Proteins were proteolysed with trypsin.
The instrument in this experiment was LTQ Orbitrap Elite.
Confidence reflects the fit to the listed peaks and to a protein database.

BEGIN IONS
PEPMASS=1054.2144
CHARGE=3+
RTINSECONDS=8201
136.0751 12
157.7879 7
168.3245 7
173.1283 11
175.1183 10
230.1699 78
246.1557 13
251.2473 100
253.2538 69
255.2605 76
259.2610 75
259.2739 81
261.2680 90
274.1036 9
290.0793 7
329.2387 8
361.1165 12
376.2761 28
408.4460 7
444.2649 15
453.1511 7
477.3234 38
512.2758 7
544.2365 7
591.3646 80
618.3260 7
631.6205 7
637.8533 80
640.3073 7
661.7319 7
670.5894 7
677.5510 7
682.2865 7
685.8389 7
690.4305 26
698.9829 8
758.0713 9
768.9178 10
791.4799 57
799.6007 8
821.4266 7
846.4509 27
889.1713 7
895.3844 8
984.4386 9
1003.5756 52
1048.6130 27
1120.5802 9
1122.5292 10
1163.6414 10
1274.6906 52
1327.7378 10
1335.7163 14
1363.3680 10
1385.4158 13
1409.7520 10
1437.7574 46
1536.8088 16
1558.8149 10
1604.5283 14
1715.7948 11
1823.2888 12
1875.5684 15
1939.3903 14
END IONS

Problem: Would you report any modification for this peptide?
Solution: Yes, the following: a TMT 6/10/11-plex tag on the N-terminus, a TMT 6/10/11-plex tag on K3, carbamidomethylation on C11 and a TMT 6/10/11-plex tag on K23.

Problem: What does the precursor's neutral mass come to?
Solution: That works out to 3159.621 Da: (m/z − 1.00728) × 3.

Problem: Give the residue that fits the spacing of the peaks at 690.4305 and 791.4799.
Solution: The two peaks differ by 101.0494; this matches threonine (T), residue mass 101.0477.

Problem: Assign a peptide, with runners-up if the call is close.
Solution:
1. [TMT6plex]-VDK[TMT6plex]SDVGDYVC[Carbamidomethyl]EATDGTVTVNTK[TMT6plex] (0.99)

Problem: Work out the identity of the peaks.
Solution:
376.2761: y1
477.3234: y2
591.3646: y3
690.4305: y4
791.4799: y5
1048.6130: y8
1163.6414: y9
1335.7163: y11
329.2387: b1
444.2649: b2
1003.5756: b5
1274.6906: b8
637.8533: b8++
1437.7574: b9
1536.8088: b10
768.9178: b10++
274.1036: internal TDG
361.1165: internal C[Carbamidomethyl]EA
136.0751: immonium Y
230.1699: whole tag

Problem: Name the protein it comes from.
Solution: Obscurin-RhoGEF (MGAL_10B050380, A0A8B6D3Z8), residues 2387 to 2409.

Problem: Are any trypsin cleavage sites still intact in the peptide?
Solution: The peptide has 1, after K3.

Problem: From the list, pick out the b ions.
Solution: b1, b2, b5, b8, b9 and b10.